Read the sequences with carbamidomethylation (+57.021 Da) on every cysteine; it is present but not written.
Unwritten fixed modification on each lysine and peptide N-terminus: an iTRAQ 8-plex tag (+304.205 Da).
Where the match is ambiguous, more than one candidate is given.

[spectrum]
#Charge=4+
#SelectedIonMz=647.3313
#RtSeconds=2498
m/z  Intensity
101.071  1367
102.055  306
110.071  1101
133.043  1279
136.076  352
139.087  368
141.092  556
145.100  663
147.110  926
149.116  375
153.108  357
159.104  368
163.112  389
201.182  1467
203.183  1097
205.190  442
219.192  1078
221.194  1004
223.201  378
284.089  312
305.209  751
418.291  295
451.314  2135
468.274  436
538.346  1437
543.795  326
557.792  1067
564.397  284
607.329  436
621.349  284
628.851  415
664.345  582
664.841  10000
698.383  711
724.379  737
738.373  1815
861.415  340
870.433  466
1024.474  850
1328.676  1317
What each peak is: 101.071 Q immonium, 102.055 E immonium, 133.043 C(cam) immonium, 136.076 Y immonium, 451.314 y1, 468.274 b1, 538.346 y2, 557.792 b6^2, 607.329 b7^2, 664.841 b8^2, 698.383 y3, 738.373 b9^2, 870.433 y5, 1328.676 b8
Proposed peptides:
1. YYRPTEVDFLQGDCSK, 99%
Monoisotopic mass: 2585.3045 Da
Bonds covered: 9 of 15
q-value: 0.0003
Measured neutral mass: 2585.296 Da
Residues whose order the peaks leave open: Y2-E6, L10-Q11, G12-D13

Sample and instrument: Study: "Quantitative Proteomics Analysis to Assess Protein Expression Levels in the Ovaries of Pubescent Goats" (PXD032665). The sample comes from Capra hircus. The sample: strain: Anhui white goat; material: ovary; itraq mix: prepubertal and pubertal ovaries. Protease: trypsin. Mass spectrometer used: Q Exactive HF.